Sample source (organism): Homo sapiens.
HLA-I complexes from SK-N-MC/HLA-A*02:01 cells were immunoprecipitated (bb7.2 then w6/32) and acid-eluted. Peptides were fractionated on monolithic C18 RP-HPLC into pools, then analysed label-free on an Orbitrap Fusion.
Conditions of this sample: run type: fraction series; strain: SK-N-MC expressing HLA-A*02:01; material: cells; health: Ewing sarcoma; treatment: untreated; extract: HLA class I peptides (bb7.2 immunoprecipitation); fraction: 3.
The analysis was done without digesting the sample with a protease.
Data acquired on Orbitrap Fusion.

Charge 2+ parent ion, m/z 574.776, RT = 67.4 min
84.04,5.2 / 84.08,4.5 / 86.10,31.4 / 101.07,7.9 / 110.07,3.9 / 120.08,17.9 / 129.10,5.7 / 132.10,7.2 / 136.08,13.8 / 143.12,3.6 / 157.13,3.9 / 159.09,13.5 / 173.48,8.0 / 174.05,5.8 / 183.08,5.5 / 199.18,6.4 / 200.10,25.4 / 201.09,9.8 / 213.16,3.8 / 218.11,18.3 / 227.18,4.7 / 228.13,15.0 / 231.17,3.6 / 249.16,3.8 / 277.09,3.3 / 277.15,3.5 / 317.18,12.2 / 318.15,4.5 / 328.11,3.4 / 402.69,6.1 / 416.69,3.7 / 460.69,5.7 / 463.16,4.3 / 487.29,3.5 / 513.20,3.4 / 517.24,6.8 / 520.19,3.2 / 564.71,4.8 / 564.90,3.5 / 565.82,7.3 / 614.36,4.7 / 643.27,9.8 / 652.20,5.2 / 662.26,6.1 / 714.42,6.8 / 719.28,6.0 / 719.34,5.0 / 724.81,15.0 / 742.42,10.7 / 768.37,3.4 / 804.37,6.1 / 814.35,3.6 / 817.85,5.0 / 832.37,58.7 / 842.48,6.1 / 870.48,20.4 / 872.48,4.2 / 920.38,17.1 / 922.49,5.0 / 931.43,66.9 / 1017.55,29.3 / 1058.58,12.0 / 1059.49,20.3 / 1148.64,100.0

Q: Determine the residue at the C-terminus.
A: It is alanine (A).

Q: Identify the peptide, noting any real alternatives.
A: AQWEM(ox)GIVQA
Conf.: confident, 99%

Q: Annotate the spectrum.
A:
* 931.43 = b8
* 832.37 = b7
* 86.10 = immonium L/I
* 200.10 = b2
* 1059.49 = b9
* 218.11 = y2
* 159.09 = immonium W
* 317.18 = y3
* 201.09 = y2-NH3
* 101.07 = immonium Q
* 662.26 = b5
* 804.37 = a7
* 719.28 = b6
* 183.08 = b2-NH3
* 84.04 = immonium E-H2O
* 318.15 = int. M(ox)GI
* 463.16 = int. WEM(ox)
* 814.35 = b7-H2O
* 487.29 = y5
* 768.37 = b7-CH4SO
* 520.19 = int. WEM(ox)G

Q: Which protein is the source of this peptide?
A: Histone-lysine N-methyltransferase NSD2 (NSD2, O96028), residues 320 to 329.

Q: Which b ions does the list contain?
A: b2, b5, b6, b7, b8 and b9.